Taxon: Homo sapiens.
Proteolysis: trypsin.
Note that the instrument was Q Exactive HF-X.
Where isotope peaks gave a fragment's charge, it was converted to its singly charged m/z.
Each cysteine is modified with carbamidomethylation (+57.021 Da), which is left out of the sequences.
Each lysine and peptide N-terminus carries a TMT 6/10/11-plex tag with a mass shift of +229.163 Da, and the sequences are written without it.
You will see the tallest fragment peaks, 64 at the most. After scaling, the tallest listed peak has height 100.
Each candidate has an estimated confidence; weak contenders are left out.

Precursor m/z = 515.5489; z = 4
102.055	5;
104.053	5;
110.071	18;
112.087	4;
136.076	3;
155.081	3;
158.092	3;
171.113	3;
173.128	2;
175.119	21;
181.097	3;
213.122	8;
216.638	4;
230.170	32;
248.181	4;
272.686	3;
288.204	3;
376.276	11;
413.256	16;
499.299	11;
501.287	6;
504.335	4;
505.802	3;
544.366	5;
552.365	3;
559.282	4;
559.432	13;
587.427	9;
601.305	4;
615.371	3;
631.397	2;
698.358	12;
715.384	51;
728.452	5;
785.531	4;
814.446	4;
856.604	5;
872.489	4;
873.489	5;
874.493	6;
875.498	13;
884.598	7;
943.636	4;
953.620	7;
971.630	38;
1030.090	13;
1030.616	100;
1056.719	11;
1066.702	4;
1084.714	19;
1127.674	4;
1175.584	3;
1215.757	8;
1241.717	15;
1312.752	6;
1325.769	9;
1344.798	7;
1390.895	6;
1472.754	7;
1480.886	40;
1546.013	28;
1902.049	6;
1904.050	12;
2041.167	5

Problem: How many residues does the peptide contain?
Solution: Its length is 14 residues.

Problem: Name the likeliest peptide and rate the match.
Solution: {"KPTVSIMEPGETRR": "99%"}

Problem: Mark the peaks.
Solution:
- immonium E, 102.055
- immonium M, 104.053
- immonium R-NH3, 112.087
- y1-NH3, 158.092
- y1, 175.119
- y3++, 216.638
- whole tag, 230.170
- a1, 559.432
- b1, 587.427
- y5-NH3, 601.305
- y6-NH3, 698.358
- y6, 715.384
- b3, 785.531
- a4, 856.604
- b4, 884.598
- a5, 943.636
- b5-H2O, 953.620
- b5, 971.630
- precursor++, 1030.090
- a6, 1056.719
- b6-H2O, 1066.702
- b6, 1084.714
- y10, 1175.584
- b7, 1215.757
- b8, 1344.798
- y13, 1472.754

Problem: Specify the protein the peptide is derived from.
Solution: Tripartite motif-containing protein 29 (TRIM29, Q14134), residues 137 to 150.

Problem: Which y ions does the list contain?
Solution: y1, y3, y6, y10 and y13.

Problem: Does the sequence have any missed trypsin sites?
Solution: 1 in total, after R13.

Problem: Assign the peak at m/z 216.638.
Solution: Ion: y3++. m/z: 216.638. Corresponds to the last 3 residues (TRR), charge 2+.